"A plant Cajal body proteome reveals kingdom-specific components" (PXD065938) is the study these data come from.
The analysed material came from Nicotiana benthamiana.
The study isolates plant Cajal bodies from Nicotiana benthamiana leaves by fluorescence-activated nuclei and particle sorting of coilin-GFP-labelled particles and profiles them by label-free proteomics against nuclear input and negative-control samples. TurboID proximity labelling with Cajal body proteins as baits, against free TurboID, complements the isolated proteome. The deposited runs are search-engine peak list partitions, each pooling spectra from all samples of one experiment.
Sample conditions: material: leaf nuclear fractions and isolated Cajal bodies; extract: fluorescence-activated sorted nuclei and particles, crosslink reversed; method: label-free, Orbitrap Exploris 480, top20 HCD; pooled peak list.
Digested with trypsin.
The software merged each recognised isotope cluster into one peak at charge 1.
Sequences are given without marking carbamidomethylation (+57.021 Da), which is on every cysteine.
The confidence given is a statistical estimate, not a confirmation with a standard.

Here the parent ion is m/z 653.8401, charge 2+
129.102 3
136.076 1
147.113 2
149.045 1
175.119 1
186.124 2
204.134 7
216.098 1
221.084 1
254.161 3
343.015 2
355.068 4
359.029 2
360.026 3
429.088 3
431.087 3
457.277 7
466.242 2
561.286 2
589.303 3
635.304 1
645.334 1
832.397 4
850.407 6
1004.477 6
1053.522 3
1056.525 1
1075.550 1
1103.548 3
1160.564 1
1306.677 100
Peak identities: precursor at 1306.677; y5 at 457.277; y2 at 204.134; b10 at 1004.477; b8 at 850.407; b8-H2O at 832.397; b11 at 1103.548; y1-H2O at 129.102; b2 at 254.161; y11 at 1053.522; y2-H2O at 186.124; b4 at 466.242; y1 at 147.113; precursor-NH3^2 at 645.334; a11 at 1075.550; b12 at 1160.564
Ranking:
- PRPDGEPTPGVGK, 0.99
Modifications: none
Chemical formula: C56H91N17O19
Calculated mass: 1305.6677 Da
Error: -1.6 ppm
Explained intensity: 83%
Backbone bonds with an ion: 6 of 12
Neutral mass: 1305.666 Da
Order taken from the database: P1-R2, P3-D4, G5-T8, P9-G10